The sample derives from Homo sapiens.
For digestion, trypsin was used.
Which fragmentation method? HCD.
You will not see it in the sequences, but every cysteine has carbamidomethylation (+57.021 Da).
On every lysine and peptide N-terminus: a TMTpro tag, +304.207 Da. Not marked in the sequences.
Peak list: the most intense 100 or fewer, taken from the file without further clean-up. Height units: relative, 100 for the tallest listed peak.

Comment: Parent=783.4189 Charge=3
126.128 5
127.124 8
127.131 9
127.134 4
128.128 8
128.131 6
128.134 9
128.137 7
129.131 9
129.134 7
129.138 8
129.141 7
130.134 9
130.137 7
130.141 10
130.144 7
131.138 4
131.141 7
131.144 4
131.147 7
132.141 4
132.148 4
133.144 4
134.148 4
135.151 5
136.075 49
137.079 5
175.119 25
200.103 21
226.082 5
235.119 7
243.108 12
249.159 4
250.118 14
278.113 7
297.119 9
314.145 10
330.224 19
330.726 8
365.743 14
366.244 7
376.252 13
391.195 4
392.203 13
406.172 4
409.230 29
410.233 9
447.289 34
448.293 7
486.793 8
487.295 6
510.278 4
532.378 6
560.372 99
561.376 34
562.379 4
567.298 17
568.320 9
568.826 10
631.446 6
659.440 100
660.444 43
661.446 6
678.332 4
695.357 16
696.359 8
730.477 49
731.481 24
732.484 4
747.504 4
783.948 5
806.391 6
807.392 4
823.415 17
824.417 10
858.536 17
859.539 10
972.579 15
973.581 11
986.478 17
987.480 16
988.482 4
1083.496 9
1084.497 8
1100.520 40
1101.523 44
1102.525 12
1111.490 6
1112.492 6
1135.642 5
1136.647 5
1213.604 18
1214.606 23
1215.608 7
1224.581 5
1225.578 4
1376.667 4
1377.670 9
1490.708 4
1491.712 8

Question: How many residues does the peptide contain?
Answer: A total of 18 residues.

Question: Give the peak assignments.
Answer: 175.12 y1 +R, 409.23 y3 +PH, 510.28 y4 +T, 567.30 y5 +G, 695.36 y6 +Q, 823.42 y7 +Q, 986.48 y8 +Y, 1100.52 y9 +N, 1213.60 y10 +I, 1376.67 y11 +Y, 1490.71 y12 +N, 376.25 b1 +A, 447.29 b2 +A, 560.37 b3 +L, 659.44 b4 +V, 730.48 b5 +A, 858.54 b6 +Q, 972.58 b7 +N, 1135.64 b8 +Y, 392.20 y3-NH3, 678.33 y6-NH3, 806.39 y7-NH3, 1083.50 y9-NH3, 532.38 a3, 631.45 a4, 200.10 internal AQ, 235.12 internal PH, 243.11 internal QN, 250.12 internal NY-CO, 278.11 internal NY, 314.15 internal AQN, 391.20 internal NYI, 406.17 internal QNY, 136.08 immonium Y, 126.13 reporter, 127.12 reporter, 127.13 reporter, 127.13 reporter, 128.13 reporter, 128.13 reporter, 128.13 reporter, 128.14 reporter, 129.13 reporter, 129.13 reporter, 129.14 reporter, 129.14 reporter, 130.13 reporter, 130.14 reporter, 130.14 reporter, 130.14 reporter, 131.14 reporter, 131.14 reporter, 131.14 reporter, 131.15 reporter, 132.14 reporter, 132.15 reporter, 133.14 reporter, 134.15 reporter, 135.15 reporter, 137.08 immonium Y 13C, 410.23 y3 13C, 448.29 b2 13C, 561.38 b3 13C, 562.38 b3 13C2, 660.44 b4 13C, 661.45 b4 13C2, 696.36 y6 13C, 731.48 b5 13C, 732.48 b5 13C2, 807.39 y7-NH3 13C, 824.42 y7 13C, 859.54 b6 13C, 973.58 b7 13C, 987.48 y8 13C, 988.48 y8 13C2, 1084.50 y9-NH3 13C, 1101.52 y9 13C, 1102.53 y9 13C2, 1136.65 b8 13C, 1214.61 y10 13C, 1215.61 y10 13C2

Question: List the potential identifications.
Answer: AALVAQNYINYQQGTPHR (99%)